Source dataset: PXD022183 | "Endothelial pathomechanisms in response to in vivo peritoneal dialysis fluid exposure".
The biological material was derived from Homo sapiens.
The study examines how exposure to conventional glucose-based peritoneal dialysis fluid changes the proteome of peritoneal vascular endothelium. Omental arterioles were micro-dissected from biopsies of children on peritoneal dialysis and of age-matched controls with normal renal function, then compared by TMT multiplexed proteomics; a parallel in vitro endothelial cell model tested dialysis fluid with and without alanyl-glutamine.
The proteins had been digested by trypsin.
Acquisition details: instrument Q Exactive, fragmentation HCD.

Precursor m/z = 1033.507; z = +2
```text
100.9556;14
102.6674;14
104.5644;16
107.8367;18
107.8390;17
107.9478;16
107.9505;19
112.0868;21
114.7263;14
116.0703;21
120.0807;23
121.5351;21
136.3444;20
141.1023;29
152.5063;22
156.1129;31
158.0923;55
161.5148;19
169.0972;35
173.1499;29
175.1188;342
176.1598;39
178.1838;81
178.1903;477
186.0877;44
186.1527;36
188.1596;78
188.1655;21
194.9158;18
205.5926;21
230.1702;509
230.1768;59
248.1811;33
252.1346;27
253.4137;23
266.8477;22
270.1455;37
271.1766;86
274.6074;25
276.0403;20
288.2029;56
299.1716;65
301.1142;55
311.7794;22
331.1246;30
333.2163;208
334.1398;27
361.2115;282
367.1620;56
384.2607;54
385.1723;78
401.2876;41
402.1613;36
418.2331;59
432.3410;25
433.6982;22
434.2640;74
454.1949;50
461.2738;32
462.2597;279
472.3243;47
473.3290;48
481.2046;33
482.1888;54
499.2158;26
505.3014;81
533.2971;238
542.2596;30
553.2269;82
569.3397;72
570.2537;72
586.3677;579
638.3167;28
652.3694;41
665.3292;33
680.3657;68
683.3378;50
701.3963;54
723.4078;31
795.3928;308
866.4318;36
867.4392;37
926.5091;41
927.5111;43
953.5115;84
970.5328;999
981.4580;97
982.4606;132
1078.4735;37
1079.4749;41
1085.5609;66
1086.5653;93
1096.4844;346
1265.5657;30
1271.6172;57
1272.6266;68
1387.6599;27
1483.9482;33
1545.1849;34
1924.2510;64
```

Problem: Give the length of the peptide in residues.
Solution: 17 residues in total.

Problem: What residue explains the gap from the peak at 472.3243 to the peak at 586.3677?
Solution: The difference is 114.0434, which corresponds to asparagine (N), residue mass 114.0429.

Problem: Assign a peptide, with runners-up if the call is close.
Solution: {"(+229.16)-MTAFDADDPATDNALLR": "99%"}

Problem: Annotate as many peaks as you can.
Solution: 175.1188 [y1], 288.2029 [y2], 401.2876 [y3], 472.3243 [y4], 586.3677 [y5], 701.3963 [y6], 970.5328 [y9], 1085.5609 [y10], 1271.6172 [y12], 361.2115 [b1], 462.2597 [b2], 533.2971 [b3], 680.3657 [b4], 795.3928 [b5], 866.4318 [b6], 981.4580 [b7], 1096.4844 [b8], 158.0923 [y1-NH3], 271.1766 [y2-NH3], 384.2607 [y3-NH3], 569.3397 [y5-NH3], 953.5115 [y9-NH3], 1078.4735 [b8-H2O], 333.2163 [a1], 434.2640 [a2], 505.3014 [a3], 652.3694 [a4], 141.1023 [internal PA-CO], 169.0972 [internal PA], 186.0877 [internal NA], 252.1346 [internal PAT-H2O], 270.1455 [internal PAT], 299.1716 [internal NAL], 301.1142 [internal DNA], 331.1246 [internal TDN], 334.1398 [internal AFD], 385.1723 [internal DPAT], 402.1613 [internal ATDN], 499.2158 [internal PATDN], 570.2537 [internal PATDNA], 112.0868 [imm(R-NH3)], 120.0807 [imm(F)], 230.1702 [cleaved tag], 867.4392 [b6 13C], 1079.4749 [b8-H2O 13C], 1272.6266 [y12 13C]

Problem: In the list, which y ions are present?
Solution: y1, y2, y3, y4, y5, y6, y9, y10 and y12.

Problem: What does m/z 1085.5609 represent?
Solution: The signal at m/z 1085.5609 is annotated y10: the last 10 residues (DPATDNALLR), charge 1+.